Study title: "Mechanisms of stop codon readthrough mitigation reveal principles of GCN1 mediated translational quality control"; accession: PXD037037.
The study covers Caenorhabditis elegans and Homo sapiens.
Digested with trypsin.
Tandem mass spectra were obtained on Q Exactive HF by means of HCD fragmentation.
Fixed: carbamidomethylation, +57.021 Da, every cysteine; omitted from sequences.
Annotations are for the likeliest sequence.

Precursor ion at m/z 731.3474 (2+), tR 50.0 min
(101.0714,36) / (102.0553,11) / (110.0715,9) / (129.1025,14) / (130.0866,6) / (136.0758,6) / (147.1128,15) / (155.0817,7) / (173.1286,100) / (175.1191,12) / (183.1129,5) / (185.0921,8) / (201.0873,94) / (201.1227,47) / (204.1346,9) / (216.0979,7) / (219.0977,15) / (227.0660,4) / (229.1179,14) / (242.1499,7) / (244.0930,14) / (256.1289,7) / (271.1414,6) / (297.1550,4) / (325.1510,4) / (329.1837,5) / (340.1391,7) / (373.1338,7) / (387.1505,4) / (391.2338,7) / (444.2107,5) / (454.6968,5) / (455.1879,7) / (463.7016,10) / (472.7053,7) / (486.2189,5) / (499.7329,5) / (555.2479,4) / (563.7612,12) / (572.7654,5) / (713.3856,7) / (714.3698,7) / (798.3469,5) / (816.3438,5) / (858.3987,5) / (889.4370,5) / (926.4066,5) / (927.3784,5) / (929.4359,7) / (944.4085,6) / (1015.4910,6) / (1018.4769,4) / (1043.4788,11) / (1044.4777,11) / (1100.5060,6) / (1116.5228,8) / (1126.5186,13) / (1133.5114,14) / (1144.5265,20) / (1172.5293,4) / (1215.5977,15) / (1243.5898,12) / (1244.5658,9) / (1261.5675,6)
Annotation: {"219.0977": "y2", "889.4370": "y8", "1018.4769": "y9", "1133.5114": "y10", "1261.5675": "y11", "201.1227": "b2", "329.1837": "b3", "444.2107": "b4", "858.3987": "b7", "929.4359": "b8", "1043.4788": "b9", "1144.5265": "b10", "572.7654": "b10++", "1243.5898": "b11", "201.0873": "y2-H2O", "183.1129": "b2-H2O", "555.2479": "b5-H2O", "1126.5186": "b10-H2O", "563.7612": "b10-H2O++", "173.1286": "a2", "1215.5977": "a11", "216.0979": "internal NT", "229.1179": "internal VE", "242.1499": "internal LQ", "244.0930": "internal QD", "373.1338": "internal QDE", "486.2189": "internal LQDE", "101.0714": "Imm-Q", "102.0553": "Imm-E", "1044.4777": "b9 M+1"}
Match: SLQDEERANTVEA (very high, 99%)
PTMs: none
Mass error: +4.1 ppm
Backbone bonds with an ion: 9 of 12
Protein: Tropomyosin isoforms a/b/d/f (lev-11, Q22866)
Taxon: Caenorhabditis elegans
Termini: one end was not made by the enzyme
Order not shown by the fragments: S1-L2, E6-R7, E12-A13